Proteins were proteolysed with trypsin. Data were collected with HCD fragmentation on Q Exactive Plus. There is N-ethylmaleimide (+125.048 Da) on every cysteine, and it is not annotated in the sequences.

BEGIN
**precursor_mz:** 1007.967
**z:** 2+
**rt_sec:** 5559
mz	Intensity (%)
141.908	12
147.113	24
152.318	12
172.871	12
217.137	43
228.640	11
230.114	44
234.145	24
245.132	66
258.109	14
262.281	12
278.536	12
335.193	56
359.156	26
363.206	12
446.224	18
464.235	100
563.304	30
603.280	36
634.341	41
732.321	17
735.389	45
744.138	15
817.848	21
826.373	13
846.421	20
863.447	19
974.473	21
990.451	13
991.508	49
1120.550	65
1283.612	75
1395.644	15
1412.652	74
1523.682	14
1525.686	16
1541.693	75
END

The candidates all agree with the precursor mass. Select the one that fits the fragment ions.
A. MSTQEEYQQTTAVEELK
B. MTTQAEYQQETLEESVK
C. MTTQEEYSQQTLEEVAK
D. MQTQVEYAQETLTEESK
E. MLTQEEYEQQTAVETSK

It's E: MLTQEEYEQQTAVETSK.

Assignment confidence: confident
Marked peaks: y1+ (147.113), a2+ (217.137), TQ internal (230.114), y2+ (234.145), b2+ (245.132), QE internal (258.109), y3+ (335.193), TQE internal (359.156), y4-H2O+ (446.224), y4+ (464.235), y5+ (563.304), b5+ (603.280), y6+ (634.341), b6+ (732.321), y7+ (735.389), y14-H2O++ (826.373), y8-NH3+ (846.421), y8+ (863.447), y9-NH3+ (974.473), y9+ (991.508), y10+ (1120.550), y11+ (1283.612), y12+ (1412.652), y13-H2O+ (1523.682), y13+ (1541.693)